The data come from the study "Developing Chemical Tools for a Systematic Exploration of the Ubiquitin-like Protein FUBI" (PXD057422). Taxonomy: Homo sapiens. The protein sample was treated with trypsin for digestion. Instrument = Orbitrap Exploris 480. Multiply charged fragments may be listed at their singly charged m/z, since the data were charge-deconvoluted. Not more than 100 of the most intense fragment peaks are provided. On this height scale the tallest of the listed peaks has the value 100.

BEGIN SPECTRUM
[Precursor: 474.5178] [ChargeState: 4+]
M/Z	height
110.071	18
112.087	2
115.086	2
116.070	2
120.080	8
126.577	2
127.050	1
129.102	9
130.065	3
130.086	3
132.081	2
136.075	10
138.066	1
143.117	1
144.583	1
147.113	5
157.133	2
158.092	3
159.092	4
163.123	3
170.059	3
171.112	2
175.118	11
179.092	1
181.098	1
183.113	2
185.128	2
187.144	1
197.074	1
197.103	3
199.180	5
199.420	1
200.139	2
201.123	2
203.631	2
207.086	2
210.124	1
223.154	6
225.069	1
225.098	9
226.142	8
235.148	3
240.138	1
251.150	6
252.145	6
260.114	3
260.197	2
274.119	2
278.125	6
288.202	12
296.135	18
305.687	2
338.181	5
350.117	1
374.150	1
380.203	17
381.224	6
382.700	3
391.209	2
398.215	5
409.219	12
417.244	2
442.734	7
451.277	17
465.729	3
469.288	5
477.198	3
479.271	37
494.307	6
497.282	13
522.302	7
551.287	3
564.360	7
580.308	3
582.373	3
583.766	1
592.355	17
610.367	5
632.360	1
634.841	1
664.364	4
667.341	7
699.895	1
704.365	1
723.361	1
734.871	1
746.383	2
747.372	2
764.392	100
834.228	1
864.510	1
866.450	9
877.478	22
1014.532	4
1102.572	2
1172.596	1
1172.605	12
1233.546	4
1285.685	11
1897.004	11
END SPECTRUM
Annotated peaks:
- 764.392: y6
- 479.271: b4-H2O
- 877.478: y7
- 110.071: immonium H
- 296.135: int(ASH)
- 592.355: b5-H2O
- 380.203: b3-H2O
- 497.282: b4
- 409.219: int(IASH)
- 288.202: y2
- 1172.605: y10
- 175.118: y1
- 1285.685: y11
- 136.075: immonium Y
- 225.098: int(SH)
- 667.341: y5
- 252.145: b2-H2O
- 278.125: int(ASH-H2O)
- 251.150: int(HL)
- 223.154: int(HL-CO)
- 398.215: b3
- 610.367: b5
- 338.181: int(SHL)
- 469.288: a4
- 1014.532: y8
- 382.700: y6++
- 551.287: y9++
- 580.308: y4
- 197.103: int(SH-CO)
- 582.373: a5
- 477.198: int(PSYE)
- 158.092: y1-NH3
- 417.244: y3
- 747.372: y6-NH3
- 112.087: immonium R-NH3
- 746.383: y6-H2O
- 185.128: int(IA)
- 126.577: b2-H2O++
- 207.086: int(SH-H2O)
- 157.133: int(IA-CO)
- 305.687: b5++
- 699.895: y12++
- 634.841: y11-NH3++
- 240.138: b4-H2O++
Peptide matches:
1. [Acetyl]-ARQVLIASHLPSYELR: good
PTMs: acetylation on the N-terminus | Monoisotopic mass: 1894.0425 Da | Bond coverage: 13 of 15 | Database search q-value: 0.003